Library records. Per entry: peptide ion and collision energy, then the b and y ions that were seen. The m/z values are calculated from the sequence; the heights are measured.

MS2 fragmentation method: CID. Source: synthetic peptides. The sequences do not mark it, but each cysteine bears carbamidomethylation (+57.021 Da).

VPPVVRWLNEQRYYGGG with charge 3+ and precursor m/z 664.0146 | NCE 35
897.458 <100%> y15(2+)
799.397 <2%> y13(2+)
900.981 <2%> b14(2+)
848.931 <2%> y14(2+)
929.411 <1%> y8
929.492 <1%> b15(2+)
945.984 <1%> y16(2+)
197.128 <1%> b2
578.773 <1%> y10(2+)
800.369 <1%> y7
474.295 <1%> b8(2+)
648.419 <1%> b6
819.449 <1%> b13(2+)
595.838 <1%> b10(2+)
492.318 <1%> b5
531.316 <1%> b9(2+)
522.231 <1%> y9(2+)
834.498 <1%> b7
1043.454 <1%> y9
958.002 <1%> b16(2+)
947.583 <1%> b8
749.863 <1%> y12(2+)
465.209 <1%> y8(2+)
737.917 <1%> b12(2+)
516.209 <1%> y5
672.310 <1%> y6
393.250 <1%> b4
294.181 <1%> b3
1156.538 <1%> y10
417.753 <1%> b7(2+)
353.146 <1%> y4
1061.625 <1%> b9
1190.668 <1%> b10
1342.617 <1%> y11
190.082 <1%> y3

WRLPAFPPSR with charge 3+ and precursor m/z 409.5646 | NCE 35
386.211 <100%> y7(2+)
386.219 <100%> b6(2+)
228.632 <95%> y4(2+)
228.640 <95%> b3(2+)
456.257 <92%> y4
456.272 <92%> b3
434.745 <42%> b7(2+)
771.415 <34%> y7
771.430 <34%> b6
359.204 <34%> y3
302.166 <19%> y5(2+)
624.362 <18%> b5
312.684 <6%> b5(2+)
603.325 <4%> y5
262.151 <2%> y2
175.119 <2%> y1
337.685 <2%> y6(2+)
483.271 <1%> b8(2+)
520.804 <1%> y9(2+)
277.166 <1%> b4(2+)
442.753 <1%> y8(2+)
180.106 <1%> y3(2+)
674.362 <1%> y6
343.188 <1%> b2
526.787 <1%> b9(2+)
172.097 <1%> b2(2+)

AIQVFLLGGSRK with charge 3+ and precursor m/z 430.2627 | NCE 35
552.830 <100%> y10(2+)
488.801 <10%> y9(2+)
185.128 <6%> b2
439.266 <2%> y8(2+)
313.187 <2%> b3
609.372 <1%> y11(2+)
412.255 <1%> b4
559.324 <1%> b5
365.732 <1%> y7(2+)
309.190 <1%> y6(2+)
504.289 <1%> y5
252.648 <1%> y5(2+)
617.373 <1%> y6
672.408 <1%> b6
447.267 <1%> y4
147.113 <1%> y1
730.457 <1%> y7
390.246 <1%> y3
785.492 <1%> b7
224.137 <1%> y4(2+)
195.627 <1%> y3(2+)
877.525 <1%> y8
303.214 <1%> y2
976.594 <1%> y9
152.111 <1%> y2(2+)
842.513 <1%> b8

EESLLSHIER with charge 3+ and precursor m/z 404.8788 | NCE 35
377.714 <100%> y6(2+)
321.172 <39%> y5(2+)
477.772 <26%> y8(2+)
554.305 <8%> y4
434.256 <7%> y7(2+)
277.656 <2%> y4(2+)
259.092 <1%> b2
641.337 <1%> y5
417.246 <1%> y3
304.162 <1%> y2
175.119 <1%> y1
542.293 <1%> y9(2+)
754.421 <1%> y6
398.695 <1%> b7(2+)
209.126 <1%> y3(2+)
519.759 <1%> b9(2+)
346.124 <1%> b3
455.237 <1%> b8(2+)
796.384 <1%> b7
459.209 <1%> b4
572.293 <1%> b5
659.325 <1%> b6

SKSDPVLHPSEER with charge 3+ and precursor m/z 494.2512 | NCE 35
633.310 <100%> y11(2+)
532.280 <74%> y9(2+)
617.289 <61%> y5
418.193 <33%> b4
432.732 <30%> b8(2+)
433.204 <30%> y3
589.296 <28%> b11(2+)
589.794 <28%> y10(2+)
304.162 <19%> y2
309.148 <17%> y5(2+)
216.134 <15%> b2
754.348 <15%> y6
727.398 <14%> b7
377.678 <10%> y6(2+)
864.457 <7%> b8
867.432 <6%> y7
520.236 <5%> y4
653.817 <5%> b12(2+)
614.314 <4%> b6
175.119 <3%> y1
303.166 <2%> b3
217.106 <2%> y3(2+)
483.754 <1%> y8(2+)
434.220 <1%> y7(2+)
524.775 <1%> b10(2+)
515.246 <1%> b5
966.500 <1%> y8
364.203 <1%> b7(2+)
697.357 <1%> y12(2+)
1063.553 <1%> y9
307.661 <1%> b6(2+)
481.259 <1%> b9(2+)
258.127 <1%> b5(2+)
152.087 <1%> b3(2+)

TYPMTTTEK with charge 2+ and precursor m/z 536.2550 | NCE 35
807.392 <100%> y7
404.199 <62%> y7(2+)
265.118 <26%> b2
710.339 <1%> y6
579.298 <1%> y5
478.251 <1%> y4
493.212 <1%> b4
485.731 <1%> y8(2+)
362.171 <1%> b3
377.203 <1%> y3
695.307 <1%> b6
925.397 <1%> b8
276.155 <1%> y2
594.259 <1%> b5
796.355 <1%> b7
290.153 <1%> y5(2+)
970.455 <1%> y8

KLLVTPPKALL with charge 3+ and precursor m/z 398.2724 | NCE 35
319.715 <100%> y6(2+)
531.358 <45%> b10(2+)
555.386 <44%> b5
541.371 <37%> y5
638.424 <32%> y6
454.339 <28%> b4
278.197 <14%> b5(2+)
370.239 <9%> y7(2+)
132.102 <6%> y1
355.270 <3%> b3
326.723 <2%> b6(2+)
444.318 <1%> y4
474.816 <1%> b9(2+)
245.186 <1%> y2
227.673 <1%> b4(2+)
375.250 <1%> b7(2+)
242.186 <1%> b2
739.471 <1%> y7
271.189 <1%> y5(2+)
652.439 <1%> b6
439.297 <1%> b8(2+)
316.223 <1%> y3
419.773 <1%> y8(2+)
749.492 <1%> b7
178.139 <1%> b3(2+)
948.624 <1%> b9
877.587 <1%> b8
838.540 <1%> y8
121.597 <1%> b2(2+)

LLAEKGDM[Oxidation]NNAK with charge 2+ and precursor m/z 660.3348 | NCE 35
593.271 <100%> y5
765.320 <32%> y7
547.251 <29%> y10(2+)
893.415 <13%> y8
727.398 <12%> b7
1093.494 <10%> y10
603.793 <9%> y11(2+)
427.255 <8%> b4
1173.557 <7%> b11
447.211 <6%> y8(2+)
227.175 <6%> b2
587.282 <5%> b11(2+)
555.350 <5%> b5
1022.457 <5%> y9
511.732 <5%> y9(2+)
612.372 <4%> b6
298.213 <3%> b3
708.298 <3%> y6
446.236 <3%> y4
494.742 <2%> b9(2+)
1102.520 <2%> b10
988.477 <2%> b9
874.434 <2%> b8
551.763 <2%> b10(2+)
218.150 <1%> y2
332.193 <1%> y3
364.203 <1%> b7(2+)
383.163 <1%> y7(2+)
1206.578 <1%> y11

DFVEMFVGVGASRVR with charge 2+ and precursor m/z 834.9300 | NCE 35
777.417 <100%> y14(2+)
589.827 <19%> y11(2+)
801.469 <6%> y8
645.379 <6%> y6
1494.741 <4%> b14
769.323 <3%> b6
703.882 <3%> y13(2+)
654.348 <3%> y12(2+)
900.537 <3%> y9
1047.606 <3%> y10
491.214 <2%> b4
1395.673 <2%> b13
744.448 <2%> y7
362.171 <2%> b3
622.254 <2%> b5
263.103 <2%> b2
925.412 <2%> b8
524.307 <2%> y10(2+)
1024.481 <1%> b9
868.391 <1%> b7
1178.646 <1%> y11
450.772 <1%> y9(2+)
1307.689 <1%> y12
588.358 <1%> y5
401.238 <1%> y8(2+)
517.320 <1%> y4
274.187 <1%> y2
430.288 <1%> y3
1081.502 <1%> b10
1406.757 <1%> y13
1152.539 <1%> b11
698.340 <1%> b13(2+)
1239.571 <1%> b12
1553.826 <1%> y14

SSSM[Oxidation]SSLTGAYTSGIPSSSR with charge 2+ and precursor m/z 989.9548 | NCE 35
533.268 <100%> y5
1446.642 <43%> b15
1054.516 <27%> y10
1182.575 <26%> y12
891.453 <24%> y9
1283.623 <22%> y13
790.405 <17%> y8
703.373 <13%> y7
1125.553 <7%> y11
925.393 <6%> b10
1088.456 <6%> b11
1396.707 <5%> y14
1189.504 <4%> b12
646.352 <4%> y6
1483.739 <3%> y15
1276.536 <3%> b13
902.923 <3%> y18(2+)
1570.771 <2%> y16
797.335 <2%> b8
1333.558 <2%> b14
696.287 <1%> b7
854.356 <1%> b9
642.315 <1%> y13(2+)
436.215 <1%> y4
859.407 <1%> y17(2+)
349.183 <1%> y3
1630.726 <1%> b17
946.439 <1%> y19(2+)
1804.791 <1%> b19
1804.838 <1%> y18
409.139 <1%> b4
1543.694 <1%> b16
1717.759 <1%> b18
1717.806 <1%> y17
496.171 <1%> b5
583.203 <1%> b6
742.373 <1%> y15(2+)
563.280 <1%> y11(2+)

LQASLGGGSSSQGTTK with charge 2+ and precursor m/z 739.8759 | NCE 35
966.449 <100%> y11
1237.602 <42%> y14
909.427 <37%> y10
1166.565 <25%> y13
708.352 <18%> y7
1079.533 <18%> y12
852.406 <16%> y9
619.305 <13%> y14(2+)
513.303 <12%> b5
242.150 <10%> b2
795.384 <10%> y8
621.320 <9%> y6
406.230 <8%> y4
313.187 <8%> b3
570.325 <6%> b6
684.367 <6%> b8
1231.591 <5%> b14
400.219 <5%> b4
1332.639 <5%> b15
1073.522 <4%> b12
627.346 <4%> b7
683.334 <4%> y15(2+)
534.288 <3%> y5
771.400 <3%> b9
858.432 <2%> b10
349.208 <2%> y3
248.160 <2%> y2
945.464 <2%> b11
540.270 <2%> y12(2+)
583.786 <1%> y13(2+)
1130.544 <1%> b13

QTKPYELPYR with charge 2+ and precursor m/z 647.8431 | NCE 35
937.478 <100%> y7
533.290 <42%> y8(2+)
548.319 <32%> y4
435.235 <17%> y3
1065.573 <13%> y8
747.367 <8%> b6
469.243 <7%> y7(2+)
677.362 <6%> y5
230.114 <5%> b2
840.425 <4%> y6
860.451 <4%> b7
618.325 <4%> b5
358.208 <2%> b3
338.182 <1%> y2
374.187 <1%> b6(2+)
560.787 <1%> b9(2+)
455.261 <1%> b4
1120.567 <1%> b9
339.184 <1%> y5(2+)
479.256 <1%> b8(2+)
957.504 <1%> b8
1166.620 <1%> y9

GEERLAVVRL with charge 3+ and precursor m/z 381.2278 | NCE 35
486.340 <100%> y4
387.271 <82%> y3
478.306 <73%> y8(2+)
656.336 <21%> b6
557.377 <15%> y5
585.299 <9%> b5
505.791 <7%> b9(2+)
293.153 <5%> b5(2+)
427.740 <3%> b8(2+)
755.405 <2%> b7
670.461 <1%> y6
144.605 <1%> y2(2+)
243.674 <1%> y4(2+)
236.611 <1%> b4(2+)
378.206 <1%> b7(2+)
854.473 <1%> b8

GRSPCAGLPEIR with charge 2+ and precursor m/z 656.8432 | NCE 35
1025.483 <100%> b10
288.203 <62%> y2
799.388 <23%> b8
1012.524 <17%> y9
1099.556 <17%> y10
628.332 <16%> y11(2+)
514.298 <16%> y4
1138.567 <13%> b11
629.282 <11%> b6
506.766 <10%> y9(2+)
684.404 <9%> y6
755.441 <8%> y7
550.282 <4%> y10(2+)
301.162 <4%> b3
915.472 <3%> y8
627.382 <3%> y5
896.441 <2%> b9
214.130 <2%> b2
558.245 <2%> b5
513.245 <2%> b10(2+)
417.246 <1%> y3
315.145 <1%> b6(2+)
400.198 <1%> b8(2+)
686.304 <1%> b7
378.224 <1%> y7(2+)
448.724 <1%> b9(2+)
398.215 <1%> b4